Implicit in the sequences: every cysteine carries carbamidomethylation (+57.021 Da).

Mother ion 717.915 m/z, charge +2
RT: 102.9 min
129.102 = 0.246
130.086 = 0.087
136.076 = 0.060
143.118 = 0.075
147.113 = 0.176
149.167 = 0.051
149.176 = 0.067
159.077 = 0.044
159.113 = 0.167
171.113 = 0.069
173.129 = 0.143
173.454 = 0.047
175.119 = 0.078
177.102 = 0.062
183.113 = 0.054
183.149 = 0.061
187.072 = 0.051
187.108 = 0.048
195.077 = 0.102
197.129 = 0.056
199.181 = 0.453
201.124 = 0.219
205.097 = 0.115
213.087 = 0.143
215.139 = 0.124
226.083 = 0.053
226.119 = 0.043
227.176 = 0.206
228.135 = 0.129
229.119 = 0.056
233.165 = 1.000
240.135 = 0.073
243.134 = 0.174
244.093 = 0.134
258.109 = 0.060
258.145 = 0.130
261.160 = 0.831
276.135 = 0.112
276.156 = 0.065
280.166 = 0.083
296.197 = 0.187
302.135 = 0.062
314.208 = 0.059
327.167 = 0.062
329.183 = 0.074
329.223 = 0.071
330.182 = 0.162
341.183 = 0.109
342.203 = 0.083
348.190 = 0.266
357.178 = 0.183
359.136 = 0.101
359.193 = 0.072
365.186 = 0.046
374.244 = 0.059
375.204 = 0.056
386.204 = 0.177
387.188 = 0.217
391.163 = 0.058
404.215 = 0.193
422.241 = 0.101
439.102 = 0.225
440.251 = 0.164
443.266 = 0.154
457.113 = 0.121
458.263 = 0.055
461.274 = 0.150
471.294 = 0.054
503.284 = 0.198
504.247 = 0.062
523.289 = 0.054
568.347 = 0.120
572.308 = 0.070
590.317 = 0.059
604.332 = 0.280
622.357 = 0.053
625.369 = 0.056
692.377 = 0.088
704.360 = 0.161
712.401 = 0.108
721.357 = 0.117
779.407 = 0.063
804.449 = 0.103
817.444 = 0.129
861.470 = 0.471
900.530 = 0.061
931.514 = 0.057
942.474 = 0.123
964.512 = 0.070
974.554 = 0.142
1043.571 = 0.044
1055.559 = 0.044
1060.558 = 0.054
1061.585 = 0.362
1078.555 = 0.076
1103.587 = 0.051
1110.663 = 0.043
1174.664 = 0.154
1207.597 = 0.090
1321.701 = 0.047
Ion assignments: 147.113 y1; 276.156 y2; 404.215 y3; 503.284 y4; 604.332 y5; 804.449 y7; 861.470 y8; 974.554 y9; 1061.585 y10; 1174.664 y11; 261.160 b2; 374.244 b3; 461.274 b4; 129.102 y1-18; 130.086 y1-17; 258.145 y2-18; 386.204 y3-18; 387.188 y3-17; 1043.571 y10-18; 443.266 b4-18; 233.165 a2; 296.197 internal-ISL-18; 314.208 internal-ISL; 329.183 internal-TVQ; 330.182 internal-FIS-18; 348.190 internal-FIS; 357.178 internal-VQE; 359.193 internal-GSIT
Top hit: IFISLGSITVQEK (almost certain)
Modifications: none
Elemental formula: C66H111N15O20
Matched intensity: 48%
Source protein: Uncharacterized protein (HMPREF0397_0071, D5RA36)
Position in protein: 219-231
Protein's organism: Fusobacterium nucleatum
Measured neutral mass: 1433.815 Da

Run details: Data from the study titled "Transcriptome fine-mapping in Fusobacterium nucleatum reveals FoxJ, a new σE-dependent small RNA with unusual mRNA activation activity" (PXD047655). Species of origin: Fusobacterium nucleatum subsp. nucleatum ATCC 23726. The sample: strain: ATCC 23726; material: cells; genome: NZ_CP028109.1. The enzyme used for digestion was trypsin. The mass spectrometer used was Orbitrap Fusion, with HCD as the fragmentation method.